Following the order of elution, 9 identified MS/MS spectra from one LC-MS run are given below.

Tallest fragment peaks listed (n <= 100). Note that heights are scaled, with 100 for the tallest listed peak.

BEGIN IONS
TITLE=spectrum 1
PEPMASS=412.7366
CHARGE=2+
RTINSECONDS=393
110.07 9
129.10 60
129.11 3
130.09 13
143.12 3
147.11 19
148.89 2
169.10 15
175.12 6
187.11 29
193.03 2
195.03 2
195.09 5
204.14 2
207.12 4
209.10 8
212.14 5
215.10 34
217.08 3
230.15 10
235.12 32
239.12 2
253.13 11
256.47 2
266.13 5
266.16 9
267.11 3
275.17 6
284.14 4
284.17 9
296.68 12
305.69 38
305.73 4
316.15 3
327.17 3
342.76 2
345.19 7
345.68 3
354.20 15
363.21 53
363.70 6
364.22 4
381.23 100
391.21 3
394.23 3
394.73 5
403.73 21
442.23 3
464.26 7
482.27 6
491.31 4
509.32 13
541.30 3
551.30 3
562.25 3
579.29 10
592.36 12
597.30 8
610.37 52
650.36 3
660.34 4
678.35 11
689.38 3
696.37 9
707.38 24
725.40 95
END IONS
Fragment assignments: 147.11 -> y1, 284.17 -> y2, 381.23 -> y3, 509.32 -> y4, 610.37 -> y5, 305.69 -> y5++, 725.40 -> y6, 215.10 -> b2, 316.15 -> b3, 541.30 -> b5, 678.35 -> b6, 129.10 -> y1-H2O, 130.09 -> y1-NH3, 266.16 -> y2-H2O, 491.31 -> y4-H2O, 592.36 -> y5-H2O, 296.68 -> y5-H2O++, 707.38 -> y6-H2O, 354.20 -> y6-H2O++, 187.11 -> a2, 650.36 -> a6, 403.73 -> precursor-H2O++, 207.12 -> internal-PH-CO, 212.14 -> internal-TK-H2O, 217.08 -> internal-DT, 230.15 -> internal-TK, 235.12 -> internal-PH, 442.23 -> internal-DTKP, 464.26 -> internal-TKPH, 110.07 -> imm(H)
Rank 1: VDTKPHK, 0.99
Modified residues: none; Molecular formula: C36H61N11O11; Matched intensity: 75%; Neutral mass: 823.459 Da

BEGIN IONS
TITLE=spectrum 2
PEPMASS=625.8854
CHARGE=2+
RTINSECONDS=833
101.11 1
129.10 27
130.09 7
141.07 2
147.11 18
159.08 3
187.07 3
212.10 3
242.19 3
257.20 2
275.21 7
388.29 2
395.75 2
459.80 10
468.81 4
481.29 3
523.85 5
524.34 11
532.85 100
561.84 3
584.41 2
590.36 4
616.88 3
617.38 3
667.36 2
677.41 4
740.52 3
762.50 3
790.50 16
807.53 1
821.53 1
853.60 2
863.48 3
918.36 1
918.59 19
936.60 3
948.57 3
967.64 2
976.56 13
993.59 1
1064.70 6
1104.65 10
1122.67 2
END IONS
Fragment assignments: 147.11 -> y1, 275.21 -> y2, 388.29 -> y3, 584.41 -> y5, 740.52 -> y6, 853.60 -> y7, 967.64 -> y8, 1064.70 -> y9, 532.85 -> y9++, 590.36 -> y10++, 187.07 -> b2, 667.36 -> b6, 863.48 -> b8, 976.56 -> b9, 1104.65 -> b10, 129.10 -> y1-H2O, 130.09 -> y1-NH3, 257.20 -> y2-H2O, 524.34 -> y9-NH3++, 159.08 -> a2, 616.88 -> precursor-H2O++, 617.38 -> precursor-NH3++, 212.10 -> internal-PN, 242.19 -> internal-LK, 481.29 -> internal-PNLR, 677.41 -> internal-PNLRPV, 101.11 -> imm(K)
Rank 1: ADPNLRPVLKK, 0.99
Modified residues: none; Molecular formula: C56H99N17O15; Matched intensity: 76%; Protein: Small ribosomal subunit protein uS9 (rpsI, A0A1M6GB14); Neutral mass: 1249.756 Da

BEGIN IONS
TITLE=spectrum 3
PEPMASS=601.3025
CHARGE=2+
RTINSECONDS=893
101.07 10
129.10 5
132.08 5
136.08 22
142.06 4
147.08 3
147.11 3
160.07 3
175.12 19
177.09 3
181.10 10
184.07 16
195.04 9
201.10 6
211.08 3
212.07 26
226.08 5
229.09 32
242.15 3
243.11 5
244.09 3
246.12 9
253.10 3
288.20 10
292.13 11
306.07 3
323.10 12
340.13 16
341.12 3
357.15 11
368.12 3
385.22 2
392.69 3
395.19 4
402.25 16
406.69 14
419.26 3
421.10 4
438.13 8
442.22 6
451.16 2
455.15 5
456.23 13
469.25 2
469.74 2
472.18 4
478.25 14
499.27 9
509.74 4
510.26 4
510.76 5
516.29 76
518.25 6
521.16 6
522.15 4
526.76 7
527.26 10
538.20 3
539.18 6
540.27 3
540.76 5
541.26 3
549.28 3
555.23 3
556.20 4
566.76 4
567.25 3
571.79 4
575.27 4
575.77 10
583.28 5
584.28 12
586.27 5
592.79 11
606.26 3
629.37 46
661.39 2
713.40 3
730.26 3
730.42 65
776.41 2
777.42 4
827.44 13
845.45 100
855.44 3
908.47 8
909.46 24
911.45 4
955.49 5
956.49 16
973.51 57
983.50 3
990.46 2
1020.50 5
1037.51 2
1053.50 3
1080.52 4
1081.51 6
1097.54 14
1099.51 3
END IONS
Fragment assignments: 175.12 -> y1, 288.20 -> y2, 402.25 -> y3, 516.29 -> y4, 629.37 -> y5, 730.42 -> y6, 845.45 -> y7, 973.51 -> y8, 229.09 -> b2, 357.15 -> b3, 472.18 -> b4, 385.22 -> y3-NH3, 499.27 -> y4-NH3, 713.40 -> y6-NH3, 827.44 -> y7-H2O, 955.49 -> y8-H2O, 956.49 -> y8-NH3, 478.25 -> y8-H2O++, 211.08 -> b2-H2O, 212.07 -> b2-NH3, 340.13 -> b3-NH3, 455.15 -> b4-NH3, 556.20 -> b5-NH3, 201.10 -> a2, 592.79 -> precursor-NH3++, 243.11 -> internal-NQ, 244.09 -> internal-QD, 101.07 -> imm(Q)
Rank 1: NNQDTINNIR, 0.99
Modified residues: none; Molecular formula: C47H80N18O19; Matched intensity: 59%; Protein: UPF0182 protein SAMN02745219_00897 (SAMN02745219_00897, A0A1M6DFG6); Neutral mass: 1200.590 Da

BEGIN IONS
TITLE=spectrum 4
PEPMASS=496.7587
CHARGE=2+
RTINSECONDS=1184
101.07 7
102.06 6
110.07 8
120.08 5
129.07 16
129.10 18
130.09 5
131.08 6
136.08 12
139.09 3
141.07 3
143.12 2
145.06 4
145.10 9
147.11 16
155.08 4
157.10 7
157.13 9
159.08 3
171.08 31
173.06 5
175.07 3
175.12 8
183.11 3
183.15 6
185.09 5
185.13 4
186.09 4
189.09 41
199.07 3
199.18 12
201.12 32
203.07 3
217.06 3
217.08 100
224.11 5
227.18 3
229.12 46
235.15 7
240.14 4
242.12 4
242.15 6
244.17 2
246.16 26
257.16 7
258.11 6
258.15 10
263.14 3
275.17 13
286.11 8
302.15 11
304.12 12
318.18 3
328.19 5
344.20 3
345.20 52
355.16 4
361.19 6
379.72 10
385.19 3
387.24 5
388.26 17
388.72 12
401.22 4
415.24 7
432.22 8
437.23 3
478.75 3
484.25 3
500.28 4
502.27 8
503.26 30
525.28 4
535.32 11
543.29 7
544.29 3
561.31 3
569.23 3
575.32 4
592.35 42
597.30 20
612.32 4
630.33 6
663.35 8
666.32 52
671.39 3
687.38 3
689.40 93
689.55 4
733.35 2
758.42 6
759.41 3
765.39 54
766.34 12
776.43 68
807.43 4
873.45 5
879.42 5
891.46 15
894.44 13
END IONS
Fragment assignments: 147.11 -> y1, 275.17 -> y2, 388.26 -> y3, 535.32 -> y4, 592.35 -> y5, 689.40 -> y6, 345.20 -> y6++, 776.43 -> y7, 388.72 -> y7++, 891.46 -> y8, 217.08 -> b2, 304.12 -> b3, 129.10 -> y1-H2O, 130.09 -> y1-NH3, 257.16 -> y2-H2O, 258.15 -> y2-NH3, 575.32 -> y5-NH3, 758.42 -> y7-H2O, 759.41 -> y7-NH3, 379.72 -> y7-H2O++, 873.45 -> y8-H2O, 437.23 -> y8-H2O++, 199.07 -> b2-H2O, 286.11 -> b3-H2O, 189.09 -> a2, 155.08 -> internal-PG, 157.10 -> internal-SP-CO, 175.07 -> internal-DS-CO, 185.09 -> internal-SP, 203.07 -> internal-DS, 224.11 -> internal-SPG-H2O, 242.12 -> internal-SPG, 242.15 -> internal-LQ, 302.15 -> internal-PGF, 318.18 -> internal-GFL, 415.24 -> internal-PGFL, 543.29 -> internal-PGFLQ, 101.07 -> imm(Q), 120.08 -> imm(F)
Rank 1: TDSPGFLQK, 0.99
Modified residues: none; Molecular formula: C44H69N11O15; Matched intensity: 53%; Protein: Fe-S oxidoreductase (SAMN02745219_00968, A0A1M6DM28); Neutral mass: 991.503 Da

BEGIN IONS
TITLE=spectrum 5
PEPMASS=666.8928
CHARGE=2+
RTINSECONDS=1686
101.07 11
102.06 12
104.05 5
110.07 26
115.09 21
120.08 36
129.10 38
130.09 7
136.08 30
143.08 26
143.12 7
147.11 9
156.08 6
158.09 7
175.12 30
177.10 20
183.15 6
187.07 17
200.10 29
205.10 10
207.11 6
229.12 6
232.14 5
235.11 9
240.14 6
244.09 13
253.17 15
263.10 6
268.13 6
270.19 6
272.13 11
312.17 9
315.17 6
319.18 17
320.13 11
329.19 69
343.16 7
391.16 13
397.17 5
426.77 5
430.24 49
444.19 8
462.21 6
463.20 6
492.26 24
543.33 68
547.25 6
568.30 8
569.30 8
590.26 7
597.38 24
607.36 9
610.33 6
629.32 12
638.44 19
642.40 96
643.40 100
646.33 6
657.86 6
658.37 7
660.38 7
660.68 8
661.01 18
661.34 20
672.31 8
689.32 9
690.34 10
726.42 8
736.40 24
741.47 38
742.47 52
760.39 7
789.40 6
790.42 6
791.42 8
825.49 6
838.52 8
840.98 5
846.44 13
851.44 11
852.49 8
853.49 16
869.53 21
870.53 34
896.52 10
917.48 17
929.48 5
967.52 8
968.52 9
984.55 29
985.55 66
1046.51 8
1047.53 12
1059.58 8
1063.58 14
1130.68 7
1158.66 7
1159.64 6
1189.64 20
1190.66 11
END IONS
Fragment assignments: 175.12 -> y1, 607.36 -> y5, 736.40 -> y6, 851.44 -> y7, 1063.58 -> y9, 270.19 -> b2, 597.38 -> b5, 726.42 -> b6, 825.49 -> b7, 896.52 -> b8, 1059.58 -> b9, 1158.66 -> b10, 158.09 -> y1-NH3, 253.17 -> b2-NH3, 658.37 -> precursor-NH3++, 102.06 -> imm(E), 136.08 -> imm(Y)
Rank 1: LRVLDEVAYVR, 0.90
Modified residues: none; Molecular formula: C60H101N17O17; Matched intensity: 14%; Protein: Transcriptional repressor NrdR (nrdR, A0A1M6CEH2); Neutral mass: 1331.771 Da
Another precursor seems to contribute: AAGFDQVVLTPGR (2+, m/z 665.86): 143.08 -> b2, 200.10 -> b3, 232.14 -> y2, 329.19 -> y3, 430.24 -> y4, 543.33 -> y5, 590.26 -> b6, 642.40 -> y6, 741.47 -> y7, 869.53 -> y8, 984.55 -> y9

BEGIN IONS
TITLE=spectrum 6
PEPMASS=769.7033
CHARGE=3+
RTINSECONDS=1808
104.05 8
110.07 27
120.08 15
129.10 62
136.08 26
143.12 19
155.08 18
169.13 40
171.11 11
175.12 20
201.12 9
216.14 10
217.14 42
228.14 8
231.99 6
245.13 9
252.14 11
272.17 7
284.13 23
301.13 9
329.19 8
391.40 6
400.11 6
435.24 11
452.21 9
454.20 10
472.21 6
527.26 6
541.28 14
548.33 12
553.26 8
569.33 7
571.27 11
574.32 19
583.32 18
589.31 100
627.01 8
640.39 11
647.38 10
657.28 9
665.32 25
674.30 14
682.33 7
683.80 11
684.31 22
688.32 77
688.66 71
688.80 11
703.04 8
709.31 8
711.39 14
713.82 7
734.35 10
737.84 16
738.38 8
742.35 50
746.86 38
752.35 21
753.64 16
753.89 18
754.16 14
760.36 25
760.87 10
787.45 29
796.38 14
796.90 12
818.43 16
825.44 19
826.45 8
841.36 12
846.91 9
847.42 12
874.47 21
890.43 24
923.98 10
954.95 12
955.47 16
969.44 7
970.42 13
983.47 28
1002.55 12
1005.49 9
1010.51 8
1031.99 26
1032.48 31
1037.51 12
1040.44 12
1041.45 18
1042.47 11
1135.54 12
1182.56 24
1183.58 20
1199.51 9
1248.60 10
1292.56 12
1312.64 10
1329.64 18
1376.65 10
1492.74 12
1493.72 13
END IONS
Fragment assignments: 175.12 -> y1, 272.17 -> y2, 329.19 -> y3, 589.31 -> y5, 825.44 -> y7, 1010.51 -> y9, 1329.64 -> y12, 665.32 -> y12++, 746.86 -> y13++, 796.38 -> y14++, 846.91 -> y15++, 890.43 -> y16++, 954.95 -> y17++, 983.47 -> y18++, 1031.99 -> y19++, 245.13 -> b2, 1182.56 -> b11, 737.84 -> y13-H2O++, 217.14 -> a2, 284.13 -> internal-PGE, 472.21 -> internal-PGEST, 571.27 -> internal-PGESTV, 104.05 -> imm(M), 110.07 -> imm(H), 120.08 -> imm(F), 136.08 -> imm(Y), 847.42 -> y15++ iso1
Rank 1: LMPGESTVYFGDNAHVPYGPR, 0.99
Modified residues: none; Molecular formula: C104H151N27O31S; Matched intensity: 33%; Protein: Glutamate racemase (murI, A0A1M6J020); Neutral mass: 2306.088 Da
Another precursor seems to contribute: VGDRVLFSKYAGNEVKIDDEEYLIM(ox)R (4+, m/z 769.65): 435.24 -> y3, 548.33 -> y4, 711.39 -> y5, 787.45 -> b7

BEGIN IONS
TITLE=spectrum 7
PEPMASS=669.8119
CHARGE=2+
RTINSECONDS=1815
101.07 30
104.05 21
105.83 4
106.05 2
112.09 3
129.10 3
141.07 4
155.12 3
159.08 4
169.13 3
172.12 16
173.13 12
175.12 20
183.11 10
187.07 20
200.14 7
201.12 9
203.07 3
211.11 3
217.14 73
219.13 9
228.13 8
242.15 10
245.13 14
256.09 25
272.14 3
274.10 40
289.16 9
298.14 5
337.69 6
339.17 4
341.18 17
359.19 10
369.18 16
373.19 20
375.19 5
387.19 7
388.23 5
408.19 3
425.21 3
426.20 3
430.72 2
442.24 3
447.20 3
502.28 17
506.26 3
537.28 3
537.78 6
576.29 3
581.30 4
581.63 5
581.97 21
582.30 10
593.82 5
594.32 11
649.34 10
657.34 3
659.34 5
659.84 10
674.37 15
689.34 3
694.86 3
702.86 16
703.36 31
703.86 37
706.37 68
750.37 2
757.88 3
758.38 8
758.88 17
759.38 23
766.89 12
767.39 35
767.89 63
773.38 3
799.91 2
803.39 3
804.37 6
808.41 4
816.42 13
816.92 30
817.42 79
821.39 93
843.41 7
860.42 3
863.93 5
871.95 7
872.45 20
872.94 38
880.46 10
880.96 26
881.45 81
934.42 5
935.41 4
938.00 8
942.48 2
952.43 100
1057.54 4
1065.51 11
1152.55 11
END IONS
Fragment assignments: 175.12 -> y1, 289.16 -> y2, 388.23 -> y3, 502.28 -> y4, 649.34 -> y5, 706.37 -> y6, 821.39 -> y7, 952.43 -> y8, 1065.51 -> y9, 1152.55 -> y10, 187.07 -> b2, 274.10 -> b3, 387.19 -> b4, 272.14 -> y2-NH3, 689.34 -> y6-NH3, 803.39 -> y7-H2O, 804.37 -> y7-NH3, 934.42 -> y8-H2O, 935.41 -> y8-NH3, 256.09 -> b3-H2O, 369.18 -> b4-H2O, 159.08 -> a2, 359.19 -> a4, 447.20 -> internal-DSLM, 104.05 -> imm(M), 112.09 -> imm(R-NH3)
Rank 1: ADSLMDGFNVNR, 0.99
Modified residues: none; Molecular formula: C55H87N17O20S; Matched intensity: 34%; Neutral mass: 1337.609 Da

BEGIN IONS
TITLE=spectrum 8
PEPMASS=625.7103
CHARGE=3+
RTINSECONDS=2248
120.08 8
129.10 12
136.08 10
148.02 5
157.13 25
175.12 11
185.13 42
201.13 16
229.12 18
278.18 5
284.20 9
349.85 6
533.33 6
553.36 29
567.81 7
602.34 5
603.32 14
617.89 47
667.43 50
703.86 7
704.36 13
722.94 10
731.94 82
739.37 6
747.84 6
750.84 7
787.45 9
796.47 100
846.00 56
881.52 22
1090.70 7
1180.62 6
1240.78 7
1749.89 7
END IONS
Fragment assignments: 175.12 -> y1, 553.36 -> y10++, 617.89 -> y11++, 667.43 -> y12++, 731.94 -> y13++, 796.47 -> y14++, 846.00 -> y15++, 881.52 -> y16++, 185.13 -> b2, 284.20 -> b3, 722.94 -> y13-H2O++, 787.45 -> y14-H2O++, 157.13 -> a2, 201.13 -> internal-VE-CO, 229.12 -> internal-VE
Rank 1: LAVEEVEGAILLRPIPR, 0.99
Modified residues: none; Molecular formula: C85H147N23O24; Matched intensity: 78%; Protein: AbrB/MazE/SpoVT family DNA-binding domain-containing protein (GFC01_06555, A0A6N7IPU2); Neutral mass: 1874.109 Da

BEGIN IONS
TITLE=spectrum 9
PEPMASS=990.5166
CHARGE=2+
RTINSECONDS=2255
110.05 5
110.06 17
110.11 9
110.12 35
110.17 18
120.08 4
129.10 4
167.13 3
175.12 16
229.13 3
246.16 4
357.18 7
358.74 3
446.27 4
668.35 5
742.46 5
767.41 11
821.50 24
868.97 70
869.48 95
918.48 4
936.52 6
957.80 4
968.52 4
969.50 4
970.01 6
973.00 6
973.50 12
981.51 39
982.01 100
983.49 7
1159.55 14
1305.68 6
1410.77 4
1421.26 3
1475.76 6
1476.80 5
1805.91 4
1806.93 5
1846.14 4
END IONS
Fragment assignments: 175.12 -> y1, 246.16 -> y2, 821.50 -> y7, 936.52 -> y8, 868.97 -> y15++, 357.18 -> b3, 1159.55 -> b10, 1805.91 -> b16, 229.13 -> y2-NH3, 1305.68 -> y11-NH3, 981.51 -> precursor-H2O++, 982.01 -> precursor-NH3++, 869.48 -> y15++ iso1
Rank 1: QDLMGITREDLVYSIAR, 0.90
Modified residues: none; Molecular formula: C85H142N24O28S; Matched intensity: 67%; Neutral mass: 1979.019 Da

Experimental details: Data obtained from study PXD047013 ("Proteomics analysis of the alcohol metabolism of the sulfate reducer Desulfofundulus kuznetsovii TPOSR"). Source organism: Desulfofundulus sp. TPOSR. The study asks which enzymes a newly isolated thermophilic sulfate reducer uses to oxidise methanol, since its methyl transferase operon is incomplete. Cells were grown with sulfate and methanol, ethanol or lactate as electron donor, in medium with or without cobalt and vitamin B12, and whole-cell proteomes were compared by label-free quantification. The digesting enzyme was trypsin. Recorded with HCD fragmentation (instrument: Orbitrap Exploris 480).